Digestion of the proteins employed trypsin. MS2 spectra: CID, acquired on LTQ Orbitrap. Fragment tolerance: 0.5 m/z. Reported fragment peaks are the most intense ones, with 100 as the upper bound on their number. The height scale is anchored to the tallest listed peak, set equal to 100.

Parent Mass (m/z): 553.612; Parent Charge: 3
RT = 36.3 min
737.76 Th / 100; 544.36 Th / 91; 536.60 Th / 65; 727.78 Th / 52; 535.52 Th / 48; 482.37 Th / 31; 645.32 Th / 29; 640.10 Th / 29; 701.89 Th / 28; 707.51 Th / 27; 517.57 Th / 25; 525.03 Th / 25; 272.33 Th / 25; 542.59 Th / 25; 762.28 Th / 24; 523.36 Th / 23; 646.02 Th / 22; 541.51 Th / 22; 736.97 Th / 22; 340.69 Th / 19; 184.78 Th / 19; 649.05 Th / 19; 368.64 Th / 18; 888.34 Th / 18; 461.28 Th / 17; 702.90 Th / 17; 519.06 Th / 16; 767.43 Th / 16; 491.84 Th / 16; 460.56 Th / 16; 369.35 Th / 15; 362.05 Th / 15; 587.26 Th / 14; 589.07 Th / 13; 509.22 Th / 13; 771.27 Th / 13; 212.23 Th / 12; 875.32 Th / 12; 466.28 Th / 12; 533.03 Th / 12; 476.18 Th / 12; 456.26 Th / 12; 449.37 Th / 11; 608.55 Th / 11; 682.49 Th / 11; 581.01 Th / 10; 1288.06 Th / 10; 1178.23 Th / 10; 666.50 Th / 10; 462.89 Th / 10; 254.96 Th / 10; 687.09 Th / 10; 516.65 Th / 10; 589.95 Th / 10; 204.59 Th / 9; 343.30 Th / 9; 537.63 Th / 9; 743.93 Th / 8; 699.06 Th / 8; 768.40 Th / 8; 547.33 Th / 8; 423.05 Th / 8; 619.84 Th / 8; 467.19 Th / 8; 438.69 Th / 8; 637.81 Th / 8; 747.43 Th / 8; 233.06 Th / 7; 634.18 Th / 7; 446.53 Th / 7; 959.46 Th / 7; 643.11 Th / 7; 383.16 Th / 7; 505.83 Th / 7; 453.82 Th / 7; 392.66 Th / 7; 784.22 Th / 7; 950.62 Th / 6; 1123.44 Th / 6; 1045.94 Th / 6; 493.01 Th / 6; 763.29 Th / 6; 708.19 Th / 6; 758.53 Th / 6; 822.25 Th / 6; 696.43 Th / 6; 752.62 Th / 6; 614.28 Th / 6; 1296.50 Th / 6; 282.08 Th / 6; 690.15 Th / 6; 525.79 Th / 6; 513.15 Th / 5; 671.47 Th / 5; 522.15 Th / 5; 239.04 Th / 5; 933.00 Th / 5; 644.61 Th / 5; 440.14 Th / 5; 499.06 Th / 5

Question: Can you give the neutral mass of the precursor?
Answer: Result 1657.814 Da; calc: (m/z − 1.00728) × 3.

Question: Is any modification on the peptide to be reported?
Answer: Negative.

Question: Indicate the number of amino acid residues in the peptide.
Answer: The peptide has 16 residues.

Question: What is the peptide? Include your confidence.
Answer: GFAGSDVQIGNMPLPR [probable, 90%]

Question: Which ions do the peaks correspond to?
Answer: 272.33 -> y2, 449.37 -> y8^2+, 482.37 -> y4, 535.52 -> b6, 727.78 -> y14^2+ or y6, 762.28 -> b8, 763.29 -> b8 iso1, 767.43 -> y7-17, 768.40 -> y7-17 iso1

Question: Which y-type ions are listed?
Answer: y2, y4 and y8.

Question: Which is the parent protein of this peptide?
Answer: TonB-dependent receptor (Amuc_0336, B2UMW9), residues 129 to 144.